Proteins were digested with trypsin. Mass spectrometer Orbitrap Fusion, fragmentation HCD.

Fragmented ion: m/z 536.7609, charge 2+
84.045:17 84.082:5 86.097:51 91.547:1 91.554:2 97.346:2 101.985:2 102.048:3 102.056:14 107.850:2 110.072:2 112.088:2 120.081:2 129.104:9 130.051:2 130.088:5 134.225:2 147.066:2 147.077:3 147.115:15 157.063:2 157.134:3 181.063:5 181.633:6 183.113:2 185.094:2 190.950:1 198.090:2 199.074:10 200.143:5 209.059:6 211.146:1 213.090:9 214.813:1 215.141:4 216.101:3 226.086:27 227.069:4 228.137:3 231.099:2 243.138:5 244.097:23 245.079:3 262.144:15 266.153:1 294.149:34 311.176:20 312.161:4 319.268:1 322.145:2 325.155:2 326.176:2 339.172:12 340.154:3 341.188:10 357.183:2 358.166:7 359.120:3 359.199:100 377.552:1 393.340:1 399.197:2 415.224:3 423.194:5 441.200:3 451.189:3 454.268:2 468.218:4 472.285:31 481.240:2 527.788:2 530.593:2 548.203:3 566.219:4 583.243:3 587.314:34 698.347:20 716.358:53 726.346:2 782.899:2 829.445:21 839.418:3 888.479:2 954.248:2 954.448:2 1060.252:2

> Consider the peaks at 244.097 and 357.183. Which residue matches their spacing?
The difference is 113.086, which corresponds to leucine or isoleucine (L/I), residue mass 113.084.

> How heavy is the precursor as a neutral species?
Mass (neutral) 1071.507 Da, computed as (m/z − 1.00728) × 2.

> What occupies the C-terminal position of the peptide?
Lysine (K).

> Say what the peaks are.
- 147.115: y1 +K
- 262.144: y2 +D
- 359.199: y3 +P
- 472.285: y4 +L
- 587.314: y5 +D
- 716.358: y6 +E
- 829.445: y7 +I
- 415.224: y7^2
- 244.097: b2 +EN
- 357.183: b3 +I
- 129.104: y1-H2O
- 130.088: y1-NH3
- 341.188: y3-H2O
- 698.347: y6-H2O
- 226.086: b2-H2O
- 227.069: b2-NH3
- 339.172: b3-H2O
- 340.154: b3-NH3
- 468.218: b4-H2O
- 583.243: b5-H2O
- 102.056: a1
- 216.101: a2
- 185.094: int. PD-CO
- 200.143: int. NI-CO
- 211.146: int. LP
- 213.090: int. PD
- 215.141: int. IE-CO
- 228.137: int. NI
- 243.138: int. IE
- 245.079: int. ED
- 326.176: int. DLP
- 358.166: int. IED
- 84.045: imm(E-H2O)
- 84.082: imm(K-NH3)
- 86.097: imm(L/I)

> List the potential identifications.
  ENIEDLPDK 0.99

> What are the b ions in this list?
b2 and b3.

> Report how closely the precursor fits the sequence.
Calculated m/z 536.7615 implies an error of -1.1 ppm.